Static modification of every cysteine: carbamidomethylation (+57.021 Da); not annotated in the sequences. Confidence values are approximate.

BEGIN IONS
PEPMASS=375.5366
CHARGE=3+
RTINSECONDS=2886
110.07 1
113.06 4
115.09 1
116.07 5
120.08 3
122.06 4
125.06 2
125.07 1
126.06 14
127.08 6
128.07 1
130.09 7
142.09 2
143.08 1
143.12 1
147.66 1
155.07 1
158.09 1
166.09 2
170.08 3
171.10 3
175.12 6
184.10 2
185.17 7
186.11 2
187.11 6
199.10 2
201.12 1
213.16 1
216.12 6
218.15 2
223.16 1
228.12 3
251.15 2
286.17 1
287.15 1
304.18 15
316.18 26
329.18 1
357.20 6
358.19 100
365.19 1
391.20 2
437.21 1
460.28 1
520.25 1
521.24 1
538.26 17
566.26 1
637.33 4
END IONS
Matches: {"HLGEEVLEAK": 0.90}
PTMs: none | Molecular formula: C49H81N13O17 | Precursor mass error: +0.6 ppm | Share of listed intensity explained: 13% | Source protein: Succinate dehydrogenase flavoprotein subunit (sdhA, O53370) | Order not shown by the fragments: H1-L2, G3-E4, L7-E8, A9-K10
Fragment assignments: 110.07: Imm-H, 130.09: y1-NH3, 201.12: y2-NH3, 218.15: y2, 223.16: a2, 251.15: b2, 329.18: y3-H2O, 437.21: b4, 460.28: y4, 538.26: a5, 566.26: b5

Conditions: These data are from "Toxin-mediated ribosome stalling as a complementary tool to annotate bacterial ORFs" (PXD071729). The sample was prepared from Mycobacterium tuberculosis H37Rv. Protein digestion was performed with trypsin. Spectra were acquired on Orbitrap Eclipse.